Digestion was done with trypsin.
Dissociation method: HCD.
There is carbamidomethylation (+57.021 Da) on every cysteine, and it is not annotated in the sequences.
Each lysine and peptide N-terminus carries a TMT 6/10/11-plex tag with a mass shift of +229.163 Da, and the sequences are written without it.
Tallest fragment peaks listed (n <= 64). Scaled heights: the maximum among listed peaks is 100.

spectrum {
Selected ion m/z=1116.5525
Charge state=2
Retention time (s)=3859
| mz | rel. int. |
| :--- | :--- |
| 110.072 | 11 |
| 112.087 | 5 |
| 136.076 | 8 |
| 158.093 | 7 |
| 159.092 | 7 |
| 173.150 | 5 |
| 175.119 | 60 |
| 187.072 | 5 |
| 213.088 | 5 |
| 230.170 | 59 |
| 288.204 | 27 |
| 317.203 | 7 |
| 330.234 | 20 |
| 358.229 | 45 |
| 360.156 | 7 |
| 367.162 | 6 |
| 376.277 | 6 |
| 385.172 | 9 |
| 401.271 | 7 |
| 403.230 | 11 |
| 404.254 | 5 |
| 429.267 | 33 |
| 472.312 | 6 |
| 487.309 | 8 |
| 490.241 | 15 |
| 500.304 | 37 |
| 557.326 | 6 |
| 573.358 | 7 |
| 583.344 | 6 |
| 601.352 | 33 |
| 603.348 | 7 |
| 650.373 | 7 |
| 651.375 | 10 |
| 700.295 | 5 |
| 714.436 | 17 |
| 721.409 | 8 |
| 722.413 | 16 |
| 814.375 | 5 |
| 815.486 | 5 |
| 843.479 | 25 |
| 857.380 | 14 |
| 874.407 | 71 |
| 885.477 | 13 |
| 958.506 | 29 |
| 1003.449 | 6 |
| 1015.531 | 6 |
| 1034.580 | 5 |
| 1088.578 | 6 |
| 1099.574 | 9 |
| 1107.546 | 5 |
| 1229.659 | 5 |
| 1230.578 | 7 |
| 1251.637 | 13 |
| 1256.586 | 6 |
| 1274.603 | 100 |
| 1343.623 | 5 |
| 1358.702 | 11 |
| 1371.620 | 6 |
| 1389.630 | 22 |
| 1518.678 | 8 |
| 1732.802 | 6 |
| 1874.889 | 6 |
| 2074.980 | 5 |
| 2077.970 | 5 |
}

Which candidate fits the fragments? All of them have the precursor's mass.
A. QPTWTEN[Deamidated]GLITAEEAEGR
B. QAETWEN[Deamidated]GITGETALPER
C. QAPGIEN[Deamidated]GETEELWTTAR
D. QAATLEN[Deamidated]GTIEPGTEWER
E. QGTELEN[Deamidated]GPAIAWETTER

D fits best. Matched b and y ion counts: 5 for A, 4 for B, 5 for C, 19 for D and 3 for E.

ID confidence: almost certain, 99%
Fragment assignments:
Imm-R-NH3: 112.087
y1-NH3: 158.093
Imm-W: 159.092
y1: 175.119
cleaved tag: 230.170
a1: 330.234
b1: 358.229
int(EPGT): 385.172
a2: 401.271
b2: 429.267
a3: 472.312
y3: 490.241
b3: 500.304
a4: 573.358
b4-H2O: 583.344
b4: 601.352
int(PGTEWE): 700.295
b5: 714.436
a6: 815.486
b6: 843.479
y7-NH3: 857.380
y7: 874.407
b7: 958.506
y8: 1003.449
b8: 1015.531
prec-H2O 2+: 1107.546
b10: 1229.659
y11-H2O: 1256.586
y11: 1274.603
b11: 1358.702
y12-H2O: 1371.620
y12: 1389.630
y13: 1518.678
y15: 1732.802
y17: 1874.889